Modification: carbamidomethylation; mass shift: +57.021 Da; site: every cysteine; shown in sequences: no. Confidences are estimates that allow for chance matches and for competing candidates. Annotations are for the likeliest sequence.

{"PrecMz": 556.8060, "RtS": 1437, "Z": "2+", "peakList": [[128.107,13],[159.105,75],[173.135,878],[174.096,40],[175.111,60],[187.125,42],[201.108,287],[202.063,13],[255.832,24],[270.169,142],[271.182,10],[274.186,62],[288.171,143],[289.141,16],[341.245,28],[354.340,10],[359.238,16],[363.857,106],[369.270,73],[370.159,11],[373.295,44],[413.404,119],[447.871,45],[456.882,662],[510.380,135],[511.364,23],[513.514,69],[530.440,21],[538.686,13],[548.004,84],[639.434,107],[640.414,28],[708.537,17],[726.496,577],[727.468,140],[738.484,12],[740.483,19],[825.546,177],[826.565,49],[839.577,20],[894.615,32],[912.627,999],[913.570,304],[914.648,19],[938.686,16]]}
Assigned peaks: 274.186 y2
Call: SISVSEHVVR
Match probability: 60%
Alternatives: another sequence or form - 40%
Observed mass: 1111.597 Da

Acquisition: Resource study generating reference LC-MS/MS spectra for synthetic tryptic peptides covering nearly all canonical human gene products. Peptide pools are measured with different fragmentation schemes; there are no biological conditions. Conditions of this sample: run type: standard. Note that fragmentation was by HCD. No biological sample was used; the peptides were synthesised.